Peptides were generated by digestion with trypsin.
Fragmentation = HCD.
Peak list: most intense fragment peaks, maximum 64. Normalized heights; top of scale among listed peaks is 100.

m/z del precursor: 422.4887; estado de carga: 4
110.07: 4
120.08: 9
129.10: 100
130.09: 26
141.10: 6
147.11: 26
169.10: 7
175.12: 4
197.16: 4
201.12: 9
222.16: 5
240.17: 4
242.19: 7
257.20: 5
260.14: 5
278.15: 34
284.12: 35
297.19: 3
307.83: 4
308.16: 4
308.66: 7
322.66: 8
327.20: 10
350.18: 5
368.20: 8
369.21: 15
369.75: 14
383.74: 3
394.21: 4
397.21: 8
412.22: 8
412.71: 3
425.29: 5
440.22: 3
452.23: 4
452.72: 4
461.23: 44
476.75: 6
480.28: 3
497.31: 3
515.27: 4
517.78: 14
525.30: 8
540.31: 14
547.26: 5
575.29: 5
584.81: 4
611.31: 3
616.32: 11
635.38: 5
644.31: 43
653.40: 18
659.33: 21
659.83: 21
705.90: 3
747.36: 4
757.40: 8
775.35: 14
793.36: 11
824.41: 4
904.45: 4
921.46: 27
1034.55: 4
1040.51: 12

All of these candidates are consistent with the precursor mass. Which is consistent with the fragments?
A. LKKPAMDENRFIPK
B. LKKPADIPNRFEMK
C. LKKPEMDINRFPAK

Option B.

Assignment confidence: 99%
Fragment matches: 120.08 imm(F), 129.10 y1-H2O, 130.09 y1-NH3, 147.11 y1, 242.19 b2, 260.14 y2-H2O, 278.15 y2, 284.12 PAD internal, 297.19 KPA internal, 307.83 y7³⁺, 308.16 y7³⁺+i, 327.20 b6²⁺, 368.20 PNR internal, 383.74 b7²⁺, 397.21 PADI internal, 412.22 KPAD internal, 412.71 y6²⁺, 425.29 KKPA internal, 452.23 y7-H2O²⁺, 452.72 y7-NH3²⁺, 461.23 y7²⁺, 515.27 PNRF internal, 517.78 y8²⁺, 547.26 NRFE internal, 575.29 y9²⁺, 635.38 b6-H2O, 644.31 PNRFE internal, 653.40 b6, 659.33 y11²⁺, 659.83 y11²⁺+i, 775.35 PNRFEM internal, 824.41 y6, 921.46 y7, 1034.55 y8